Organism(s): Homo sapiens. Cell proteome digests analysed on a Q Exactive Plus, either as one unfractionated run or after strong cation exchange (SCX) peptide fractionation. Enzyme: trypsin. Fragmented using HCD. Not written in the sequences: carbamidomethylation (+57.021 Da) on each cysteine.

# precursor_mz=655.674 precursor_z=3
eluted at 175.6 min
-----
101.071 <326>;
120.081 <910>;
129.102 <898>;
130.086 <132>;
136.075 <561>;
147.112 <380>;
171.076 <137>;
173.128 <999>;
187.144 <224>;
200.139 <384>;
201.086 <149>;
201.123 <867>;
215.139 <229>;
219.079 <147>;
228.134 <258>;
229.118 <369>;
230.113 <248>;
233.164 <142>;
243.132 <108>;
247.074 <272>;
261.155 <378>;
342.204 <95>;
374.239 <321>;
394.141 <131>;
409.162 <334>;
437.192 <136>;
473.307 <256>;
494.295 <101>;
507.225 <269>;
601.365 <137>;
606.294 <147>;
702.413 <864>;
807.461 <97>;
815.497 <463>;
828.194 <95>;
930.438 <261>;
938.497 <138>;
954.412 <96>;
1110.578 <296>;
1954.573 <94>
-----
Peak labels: y1 (147.11), y2 (261.16), y3 (374.24), y4 (473.31), y5 (601.37), y6 (702.41), y7 (815.50), b2 (247.07), b3 (394.14), b4 (507.23), b5 (606.29), y1-H2O (129.10), y1-NH3 (130.09), a2 (219.08), imm(Q) (101.07), imm(F) (120.08)
Proposed peptide: N[Deamidated]MFLVGEGDSVITQVLNK (confidence 0.99)
PTMs: deamidation on N1 | Elemental formula: C86H141N21O29S | Calculated monoisotopic mass: 1963.9925 Da | Share of listed intensity explained: 48% | Backbone bonds with an ion: 11 of 17 | Observed mass: 1964.000 Da